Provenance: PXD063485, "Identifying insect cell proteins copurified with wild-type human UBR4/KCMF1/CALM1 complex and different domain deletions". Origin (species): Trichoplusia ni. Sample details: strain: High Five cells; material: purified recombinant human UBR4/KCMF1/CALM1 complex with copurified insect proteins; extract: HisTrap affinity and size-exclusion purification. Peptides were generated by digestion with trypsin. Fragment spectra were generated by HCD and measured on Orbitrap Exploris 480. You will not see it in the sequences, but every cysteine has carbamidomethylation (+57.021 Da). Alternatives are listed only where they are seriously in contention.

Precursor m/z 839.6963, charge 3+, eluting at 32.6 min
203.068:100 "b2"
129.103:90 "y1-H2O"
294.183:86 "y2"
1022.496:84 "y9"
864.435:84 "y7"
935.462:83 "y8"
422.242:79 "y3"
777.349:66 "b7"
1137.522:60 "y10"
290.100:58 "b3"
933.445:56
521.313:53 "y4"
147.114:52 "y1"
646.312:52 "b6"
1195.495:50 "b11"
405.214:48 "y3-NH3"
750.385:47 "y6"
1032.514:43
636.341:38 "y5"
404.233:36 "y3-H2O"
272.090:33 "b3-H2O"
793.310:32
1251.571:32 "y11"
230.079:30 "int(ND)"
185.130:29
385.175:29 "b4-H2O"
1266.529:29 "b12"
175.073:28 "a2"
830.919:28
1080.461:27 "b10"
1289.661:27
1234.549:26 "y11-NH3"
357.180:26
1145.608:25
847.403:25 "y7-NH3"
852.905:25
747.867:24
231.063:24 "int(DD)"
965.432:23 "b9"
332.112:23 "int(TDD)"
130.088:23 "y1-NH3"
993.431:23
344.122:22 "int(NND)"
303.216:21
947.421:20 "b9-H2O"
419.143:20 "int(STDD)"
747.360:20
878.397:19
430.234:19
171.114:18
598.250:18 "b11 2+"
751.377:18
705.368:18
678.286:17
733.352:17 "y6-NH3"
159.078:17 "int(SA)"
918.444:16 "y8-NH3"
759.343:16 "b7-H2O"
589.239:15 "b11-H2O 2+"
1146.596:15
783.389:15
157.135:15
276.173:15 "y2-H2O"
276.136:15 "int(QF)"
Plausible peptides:
  SDSIKDMSTDDANDSANNDVQFK (99%)
PTMs: none
Theoretical neutral mass: 2516.0609 Da
Explained intensity: 76%
Bonds covered: 18 of 22
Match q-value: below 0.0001